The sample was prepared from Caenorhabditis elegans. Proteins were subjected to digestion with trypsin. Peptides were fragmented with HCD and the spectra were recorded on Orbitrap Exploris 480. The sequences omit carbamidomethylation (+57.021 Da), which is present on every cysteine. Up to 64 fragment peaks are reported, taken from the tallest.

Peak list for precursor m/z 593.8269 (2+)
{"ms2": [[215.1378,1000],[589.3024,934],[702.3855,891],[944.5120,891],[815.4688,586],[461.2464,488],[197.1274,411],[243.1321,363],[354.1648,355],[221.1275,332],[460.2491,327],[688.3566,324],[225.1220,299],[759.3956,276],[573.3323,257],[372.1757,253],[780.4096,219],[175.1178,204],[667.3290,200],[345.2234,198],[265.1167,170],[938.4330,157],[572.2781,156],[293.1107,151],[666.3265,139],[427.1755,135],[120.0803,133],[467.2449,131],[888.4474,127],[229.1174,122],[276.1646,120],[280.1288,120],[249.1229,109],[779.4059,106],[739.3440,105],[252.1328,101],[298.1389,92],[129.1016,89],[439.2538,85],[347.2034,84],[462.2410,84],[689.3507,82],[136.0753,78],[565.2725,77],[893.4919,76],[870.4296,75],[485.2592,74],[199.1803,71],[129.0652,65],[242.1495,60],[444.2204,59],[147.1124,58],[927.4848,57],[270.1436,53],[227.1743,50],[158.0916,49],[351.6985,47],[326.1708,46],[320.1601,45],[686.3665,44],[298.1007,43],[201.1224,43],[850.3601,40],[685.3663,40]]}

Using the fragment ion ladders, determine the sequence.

The precursor appears at m/z 593.8269 with charge 2+; its neutral mass is 1185.639 Da.

y-ion ladder, read starting at the C-terminus, from H2O plus a proton (19.018):
y1 175.1178: +156.1000 = R
y2 276.1646: +101.0468 = T
y3 347.2034: +71.0388 = A
y4 461.2464: +114.0430 = N
y5 589.3024: +128.0560 = Q
y6 702.3855: +113.0831 = L/I
y7 815.4688: +113.0833 = L/I
y8 944.5120: +129.0432 = E
Delta mass, final y ion to intact peptide (MH+): 242.13 = a gap that could be E + L/I, or K + N

The b-ion series, read from the N-terminus, with a start of 1.007 (one proton):
b2 243.1321: +242.1248 = a gap that could be E + L/I, or K + N
b3 372.1757: +129.0436 = E
b4 485.2592: +113.0835 = L/I

What the steps support is <242.1248>ELLQNATR; they leave the rest open. L stands for leucine or isoleucine, which have the same mass.

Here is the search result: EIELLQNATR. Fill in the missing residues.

EI accounts for the 242.1248 gap (calc. 242.127).
Whole peptide: calculated 1185.635 Da, measured 1185.639.

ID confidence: 99%
Assignments: 158.0916 (y1-NH3) | 175.1178 (y1) | 199.1803 (int(LL-CO)) | 215.1378 (a2) | 225.1220 (b2-H2O) | 227.1743 (int(LL)) | 242.1495 (int(LQ)) | 243.1321 (b2) | 276.1646 (y2) | 347.2034 (y3) | 351.6985 (y6^2) | 354.1648 (b3-H2O) | 372.1757 (b3) | 444.2204 (y4-NH3) | 461.2464 (y4) | 467.2449 (b4-H2O) | 485.2592 (b4) | 572.2781 (y5-NH3) | 589.3024 (y5) | 685.3663 (y6-NH3) | 702.3855 (y6) | 815.4688 (y7) | 927.4848 (y8-NH3) | 944.5120 (y8)